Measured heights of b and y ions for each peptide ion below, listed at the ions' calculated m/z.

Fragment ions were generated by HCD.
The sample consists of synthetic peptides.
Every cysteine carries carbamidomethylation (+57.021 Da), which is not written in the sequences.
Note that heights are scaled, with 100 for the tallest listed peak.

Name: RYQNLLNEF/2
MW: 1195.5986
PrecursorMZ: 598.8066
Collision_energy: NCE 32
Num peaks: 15
166.086 33 y(1)
281.640 6 b(4) 2+
295.129 4 y(2)
320.172 4 b(2)
338.182 10 b(5) 2+
394.724 2 b(6) 2+
409.172 5 y(3)
448.230 15 b(3)
451.746 1 b(7) 2+
516.267 18 b(8) 2+
562.273 70 b(4)
675.357 100 b(5)
788.441 88 b(6)
902.484 66 b(7)
1031.527 30 b(8)

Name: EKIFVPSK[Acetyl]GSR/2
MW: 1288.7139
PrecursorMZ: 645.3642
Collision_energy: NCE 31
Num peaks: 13
175.119 2 y(1)
258.145 12 b(2)
319.172 2 y(3)
337.185 3 y(6) 2+
371.229 23 b(3)
518.297 5 b(4)
576.310 2 y(5)
580.843 3 y(10) 2+
617.366 8 b(5)
673.363 100 y(6)
772.431 28 y(7)
919.500 60 y(8)
1032.584 36 y(9)

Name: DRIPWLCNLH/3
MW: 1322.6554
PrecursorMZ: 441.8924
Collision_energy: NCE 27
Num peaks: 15
156.077 57 y(1)
241.640 3 b(4) 2+
269.161 13 y(2)
272.135 12 b(2)
328.663 15 y(5) 2+
334.679 20 b(5) 2+
383.204 13 y(3)
385.219 82 b(3)
470.229 3 y(7) 2+
482.272 8 b(4)
543.234 99 y(4)
656.318 46 y(5)
668.352 100 b(5)
781.436 11 b(6)
842.398 4 y(6)

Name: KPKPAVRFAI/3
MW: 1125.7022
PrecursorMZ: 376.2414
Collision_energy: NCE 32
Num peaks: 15
132.102 12 y(1)
203.139 2 y(2)
226.155 31 b(2)
354.250 2 b(3)
387.237 13 y(7) 2+
389.258 4 b(7) 2+
451.285 3 y(8) 2+
462.793 2 b(8) 2+
498.311 4 b(9) 2+
499.811 1 y(9) 2+
506.309 11 y(4)
605.377 15 y(5)
676.414 17 y(6)
773.467 100 y(7)
901.562 2 y(8)

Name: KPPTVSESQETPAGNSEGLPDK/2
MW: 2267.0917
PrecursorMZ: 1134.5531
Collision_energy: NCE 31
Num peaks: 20
147.113 10 y(1)
226.155 6 b(2)
262.140 6 y(2)
359.193 81 y(3)
472.277 6 y(4)
523.324 6 b(5)
529.298 16 y(5)
739.398 10 b(7)
916.437 13 y(9)
955.461 10 b(19) 2+
1061.500 6 b(21) 2+
1070.506 100 y(21) 2+
1083.532 13 b(10)
1084.527 32 y(11)
1184.579 35 b(11)
1185.575 13 y(12)
1352.669 6 b(13)
1523.734 6 b(15)
1745.782 13 y(17)
1909.914 26 b(19)

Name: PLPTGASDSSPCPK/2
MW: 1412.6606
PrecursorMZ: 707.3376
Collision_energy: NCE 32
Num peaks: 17
147.113 1 y(1)
211.144 20 b(2)
244.166 15 y(2)
404.196 2 y(3)
501.249 21 y(4)
553.743 4 y(11) 2+
588.281 7 y(5)
602.269 100 y(12) 2+
658.811 7 y(13) 2+
675.313 17 y(6)
790.340 9 y(7)
877.372 24 y(8)
948.409 9 y(9)
1005.431 44 y(10)
1106.478 32 y(11)
1203.531 49 y(12)
1316.615 1 y(13)

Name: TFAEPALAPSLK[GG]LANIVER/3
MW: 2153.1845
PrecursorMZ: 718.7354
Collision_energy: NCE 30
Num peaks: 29
175.119 6 y(1)
249.123 66 b(2)
304.162 4 y(2)
320.160 44 b(3)
403.230 8 y(3)
449.203 17 b(4)
516.314 4 y(4)
528.812 5 y(8) 2+
585.354 4 y(9) 2+
617.293 1 b(6)
628.870 2 y(10) 2+
630.357 12 y(5)
677.396 83 y(11) 2+
701.394 20 y(6)
712.915 30 y(12) 2+
730.377 3 b(7)
769.457 6 y(13) 2+
801.414 2 b(8)
804.975 4 y(14) 2+
814.478 21 y(7)
853.502 100 y(15) 2+
918.023 4 y(16) 2+
953.541 10 y(17) 2+
1056.616 11 y(8)
1169.700 4 y(9)
1256.732 4 y(10)
1353.785 58 y(11)
1424.822 12 y(12)
1537.906 2 y(13)

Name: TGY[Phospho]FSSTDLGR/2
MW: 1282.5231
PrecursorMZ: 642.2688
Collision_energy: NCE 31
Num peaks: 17
159.076 20 b(2)
175.119 9 y(1)
232.140 15 y(2)
345.224 34 y(3)
402.106 93 b(3)
460.251 14 y(4)
549.174 13 b(4)
561.299 19 y(5)
563.234 2 y(9) 2+
591.745 5 y(10) 2+
636.207 5 b(5)
648.331 51 y(6)
735.363 100 y(7)
882.432 90 y(8)
939.313 2 b(8)
1125.461 27 y(9)
1182.483 9 y(10)

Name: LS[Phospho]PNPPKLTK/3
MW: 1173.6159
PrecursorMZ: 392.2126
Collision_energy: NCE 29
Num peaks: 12
147.113 18 y(1)
248.160 6 y(2)
281.090 7 b(2)
342.226 16 y(6) 2+
361.245 4 y(3)
399.248 4 y(7) 2+
447.774 8 y(8) 2+
489.340 4 y(4)
492.185 1 b(4)
586.392 19 y(5)
683.445 100 y(6)
797.488 17 y(7)

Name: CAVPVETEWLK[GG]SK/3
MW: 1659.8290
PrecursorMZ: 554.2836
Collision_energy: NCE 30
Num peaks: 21
147.113 15 y(1)
232.075 44 b(2)
234.145 25 y(2)
331.143 65 b(3)
388.227 12 y(5) 2+
428.196 26 b(4)
476.283 92 y(3)
503.272 4 y(7) 2+
527.265 33 b(5)
567.793 4 y(8) 2+
589.367 80 y(4)
656.307 27 b(6)
665.854 34 y(10) 2+
715.388 14 y(11) 2+
757.355 11 b(7)
775.446 100 y(5)
886.398 21 b(8)
904.489 28 y(6)
1005.536 26 y(7)
1072.477 5 b(9)
1134.579 11 y(8)

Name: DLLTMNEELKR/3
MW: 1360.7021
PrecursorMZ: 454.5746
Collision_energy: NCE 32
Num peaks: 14
175.119 37 y(1)
229.118 52 b(2)
303.214 9 y(2)
342.202 4 b(3)
394.717 23 y(6) 2+
416.298 16 y(3)
460.237 48 y(7) 2+
510.761 63 y(8) 2+
545.341 28 y(4)
567.303 37 y(9) 2+
674.383 30 y(5)
788.426 100 y(6)
919.467 49 y(7)
1020.514 15 y(8)

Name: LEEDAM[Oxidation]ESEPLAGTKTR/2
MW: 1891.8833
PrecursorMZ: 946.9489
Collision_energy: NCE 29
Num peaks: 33
175.119 8 y(1)
243.134 17 b(2)
276.167 6 y(2)
372.177 4 b(3)
404.262 7 y(3)
487.203 4 b(4)
505.309 4 y(4)
558.241 8 b(5)
562.331 24 y(5)
594.815 1 y(11) 2+
633.368 20 y(6)
668.332 5 y(12) 2+
703.851 18 y(13) 2+
705.276 6 b(6)
746.452 2 y(7)
761.364 10 y(14) 2+
825.886 27 y(15) 2+
834.319 5 b(7)
843.505 100 y(8)
890.407 8 y(16) 2+
921.351 3 b(8)
972.547 21 y(9)
1050.393 5 b(9)
1059.579 41 y(10)
1147.446 1 b(10)
1188.622 31 y(11)
1260.530 2 b(11)
1331.567 2 b(12)
1335.657 12 y(12)
1406.694 6 y(13)
1521.721 5 y(14)
1650.764 3 y(15)
1718.779 1 b(16)